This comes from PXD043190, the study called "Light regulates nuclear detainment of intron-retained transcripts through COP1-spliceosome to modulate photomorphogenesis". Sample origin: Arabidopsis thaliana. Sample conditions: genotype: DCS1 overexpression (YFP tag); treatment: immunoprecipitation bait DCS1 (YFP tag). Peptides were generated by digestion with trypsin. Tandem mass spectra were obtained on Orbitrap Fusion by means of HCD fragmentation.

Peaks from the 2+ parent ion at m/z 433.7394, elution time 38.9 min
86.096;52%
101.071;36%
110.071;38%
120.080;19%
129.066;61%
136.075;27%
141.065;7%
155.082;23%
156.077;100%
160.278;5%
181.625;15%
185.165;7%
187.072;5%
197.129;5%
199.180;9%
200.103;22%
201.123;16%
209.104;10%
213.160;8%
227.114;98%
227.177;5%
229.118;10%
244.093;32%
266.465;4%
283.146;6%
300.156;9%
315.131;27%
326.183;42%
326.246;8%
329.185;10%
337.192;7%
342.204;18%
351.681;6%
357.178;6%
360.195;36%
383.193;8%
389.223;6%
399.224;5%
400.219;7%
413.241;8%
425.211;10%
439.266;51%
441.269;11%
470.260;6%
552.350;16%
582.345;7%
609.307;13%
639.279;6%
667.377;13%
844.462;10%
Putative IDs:
- AGADIIVAH, probability 99%
Theoretical neutral mass: 865.4658 Da | Cleavages seen: 7 of 8 | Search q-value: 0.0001 | Measured neutral mass: 865.464 Da | Specificity: one end was not made by the enzyme
What each peak is:
ion	m/z
y1+	156.077
y2+	227.114
y3+	326.183
y4+	439.266
y5+	552.350
y6+	667.377
b2+	129.066
b3+	200.103
b4+	315.131
y2-H2O+	209.104
a2+	101.071
internal IV-CO	185.165
internal AD	187.072
internal II-CO	199.180
internal DI-CO	201.123
internal IV	213.160
internal II	227.177
internal DI	229.118
internal GAD	244.093
internal ADI	300.156
internal IIV	326.246
internal DII	342.204
internal GADI	357.178
internal ADII	413.241
internal DIIV	441.269
imm. L/I	86.096
imm. H	110.071